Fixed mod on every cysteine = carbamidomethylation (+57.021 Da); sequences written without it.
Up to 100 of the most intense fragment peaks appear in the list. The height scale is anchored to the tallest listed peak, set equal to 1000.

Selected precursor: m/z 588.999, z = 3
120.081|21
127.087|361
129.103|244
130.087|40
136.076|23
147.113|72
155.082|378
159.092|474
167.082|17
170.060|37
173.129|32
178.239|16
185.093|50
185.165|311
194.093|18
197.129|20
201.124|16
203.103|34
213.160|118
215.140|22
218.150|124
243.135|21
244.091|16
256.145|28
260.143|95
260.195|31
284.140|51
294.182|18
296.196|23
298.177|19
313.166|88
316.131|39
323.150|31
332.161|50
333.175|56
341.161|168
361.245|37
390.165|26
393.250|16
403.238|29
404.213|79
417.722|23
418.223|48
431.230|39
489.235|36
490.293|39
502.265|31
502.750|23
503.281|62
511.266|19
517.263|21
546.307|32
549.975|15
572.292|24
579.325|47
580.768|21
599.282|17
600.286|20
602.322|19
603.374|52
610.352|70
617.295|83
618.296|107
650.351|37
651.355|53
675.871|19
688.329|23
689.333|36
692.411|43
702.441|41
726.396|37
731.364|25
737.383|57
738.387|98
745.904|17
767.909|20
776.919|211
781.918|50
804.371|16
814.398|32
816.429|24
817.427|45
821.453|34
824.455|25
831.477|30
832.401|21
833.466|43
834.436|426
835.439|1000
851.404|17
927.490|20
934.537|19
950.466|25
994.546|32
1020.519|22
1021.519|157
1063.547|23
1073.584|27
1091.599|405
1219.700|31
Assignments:
* 147.113 = y1
* 260.195 = y2
* 361.245 = y3
* 490.293 = y4
* 603.374 = y5
* 702.441 = y6
* 831.477 = y7
* 994.546 = y8
* 1091.599 = y9
* 546.307 = y9²⁺
* 1219.700 = y10
* 610.352 = y10²⁺
* 675.871 = y11²⁺
* 726.396 = y12²⁺
* 776.919 = y13²⁺
* 833.466 = y14²⁺
* 213.160 = b2
* 1063.547 = b9
* 129.103 = y1-H2O
* 130.087 = y1-NH3
* 1073.584 = y9-H2O
* 767.909 = y13-H2O²⁺
* 824.455 = y14-H2O²⁺
* 296.196 = b3-H2O
* 185.165 = a2
* 390.165 = int(PYE)
* 489.235 = int(PYEV)
* 602.322 = int(PYEVI)
* 731.364 = int(PYEVIE)
* 136.076 = imm Y
Putative peptide: VLTTMKPYEVIETIK
ID confidence: high
Modifications: none; Share of listed intensity explained: 29%; Measured neutral mass: 1763.975 Da; Order not fixed by the main ion series: none
Further peaks fit a co-eluting peptide: GPWPSFVADAK (2+, m/z 587.80): b2 155.082, y2 218.150, y3 333.175, b3 341.161, y4 404.213, y5 503.281, y6 650.351, y7 737.383, y8 834.436, y9 1020.519

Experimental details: The origin of the sample is Moorella thermoacetica ATCC 39073. Sample details: strain: ATCC 39073. The protease here was trypsin. The mass spectrometer used was Orbitrap Fusion Lumos, with HCD as the fragmentation method.